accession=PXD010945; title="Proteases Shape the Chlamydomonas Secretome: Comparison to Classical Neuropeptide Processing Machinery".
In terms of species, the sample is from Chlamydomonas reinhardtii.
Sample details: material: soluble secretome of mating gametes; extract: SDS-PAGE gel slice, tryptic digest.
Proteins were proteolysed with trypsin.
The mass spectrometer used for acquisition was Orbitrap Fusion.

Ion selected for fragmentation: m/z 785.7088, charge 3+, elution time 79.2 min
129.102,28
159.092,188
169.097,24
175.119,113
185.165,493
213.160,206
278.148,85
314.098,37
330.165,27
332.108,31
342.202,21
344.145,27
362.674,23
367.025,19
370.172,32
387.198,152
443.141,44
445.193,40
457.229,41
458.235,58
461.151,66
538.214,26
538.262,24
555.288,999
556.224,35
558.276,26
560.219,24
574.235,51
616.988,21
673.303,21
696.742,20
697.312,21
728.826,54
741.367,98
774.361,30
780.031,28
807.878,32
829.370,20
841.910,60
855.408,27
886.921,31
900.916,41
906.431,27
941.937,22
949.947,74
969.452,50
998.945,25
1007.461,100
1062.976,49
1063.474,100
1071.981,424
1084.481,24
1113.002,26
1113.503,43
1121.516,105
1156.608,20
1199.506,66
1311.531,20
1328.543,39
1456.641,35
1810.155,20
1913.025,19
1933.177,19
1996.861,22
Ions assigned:
y1	175.119
y3	387.198
y4	458.235
y5	555.288
y5^2+	278.148
y6	741.367
y7	855.408
y8	969.452
y9	1084.481
y10	1199.506
y11	1328.543
y12	1456.641
y12^2+	728.826
y14^2+	841.910
y15^2+	906.431
y16^2+	949.947
y17^2+	1007.461
y18^2+	1071.981
y19^2+	1121.516
b2	213.160
b3	342.202
b4	457.229
b6	673.303
b10	1156.608
b14^2+	807.878
b15^2+	900.916
y3-NH3	370.172
y5-NH3	538.262
y6-NH3^2+	362.674
y11-NH3	1311.531
y17-NH3^2+	998.945
y18-H2O^2+	1062.976
y18-NH3^2+	1063.474
y19-NH3^2+	1113.002
a2	185.165
precursor-NH3^3+	780.031
int. PA	169.097
int. EDS-H2O	314.098
int. SEI	330.165
int. EDS	332.108
int. VED	344.145
int. DSEI	445.193
int. EDSE	461.151
imm W	159.092
y19-NH3^2+ iso1	1113.503
Proposed sequence: IVEDSEILKEDDNNWPAPDR (near certain)
Molecular formula: C101H155N27O38 | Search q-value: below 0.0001 | From protein: Uncharacterized protein (CHLRE_09g392692v5, A8J073) | Protein positions: 63-82 | Taxon: Chlamydomonas reinhardtii